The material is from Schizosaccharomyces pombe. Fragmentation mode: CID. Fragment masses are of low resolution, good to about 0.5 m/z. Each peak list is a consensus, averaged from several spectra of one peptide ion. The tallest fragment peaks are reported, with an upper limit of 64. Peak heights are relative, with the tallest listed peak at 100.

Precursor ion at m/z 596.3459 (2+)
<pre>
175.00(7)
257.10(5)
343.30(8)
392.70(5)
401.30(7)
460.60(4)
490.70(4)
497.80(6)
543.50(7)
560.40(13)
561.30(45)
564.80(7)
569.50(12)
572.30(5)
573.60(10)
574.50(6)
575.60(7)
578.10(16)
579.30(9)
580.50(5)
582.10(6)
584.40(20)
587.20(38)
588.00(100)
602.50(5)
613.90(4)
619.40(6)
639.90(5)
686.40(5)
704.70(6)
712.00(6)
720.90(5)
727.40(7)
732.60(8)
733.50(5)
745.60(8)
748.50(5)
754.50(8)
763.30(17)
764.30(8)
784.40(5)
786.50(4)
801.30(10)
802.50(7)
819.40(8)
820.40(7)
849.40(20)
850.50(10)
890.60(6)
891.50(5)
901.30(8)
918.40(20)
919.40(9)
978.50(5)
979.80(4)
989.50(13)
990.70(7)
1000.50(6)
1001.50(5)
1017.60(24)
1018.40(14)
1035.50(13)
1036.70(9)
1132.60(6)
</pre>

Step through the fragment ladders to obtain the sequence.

Precursor at m/z 596.3459 and 2+, hence neutral mass 1190.677 Da.

Reading the y ions from the C-terminus, with water plus a proton (19.018) as the start:
y1 175.00: +155.98 = R
y 573.60: +398.60 = a gap, left open
y 686.40: +112.80 = L/I
y 849.40: +163.00 = Y
y 978.50: +129.10 = E
y 1035.50: +57.00 = G
Last y ion to MH+: 156.18 = R

The b series is read from the N-terminus and starts from a proton (1.007):
b 343.30: +342.29 = a gap that may be R + W (this step gives no order)
b 619.40: +276.10 = a gap that may be E + F, or E + M(+15.99), or L/I + Y (this step gives no order)
b 732.60: +113.20 = L/I
b 819.40: +86.80 = S
b 918.40: +99.00 = V
b 1017.60: +99.20 = V
Delta mass, final b ion to full peptide (MH+ minus water): 156.07 = R

The matching sequence is RGEYLLSVVR, which has a calculated mass of 1190.677 Da. The steps do not tell L from I, so the letters chosen there are not shown by the ladders.

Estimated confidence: firm, 99%
Peak assignments:
ion	m/z
y1	175.00
y2-NH3	257.10
b3	343.30
y5	573.60
prec-H2O^2	587.20
b5	619.40
y6	686.40
b6	732.60
b6 isotope	733.50
b7-H2O	801.30
b7	819.40
y7	849.40
y7 isotope	850.50
b8-NH3	901.30
b8	918.40
b8 isotope	919.40
y8	978.50
a9	989.50
b9-NH3	1000.50
b9	1017.60
b9 isotope	1018.40
y9	1035.50
y9 isotope	1036.70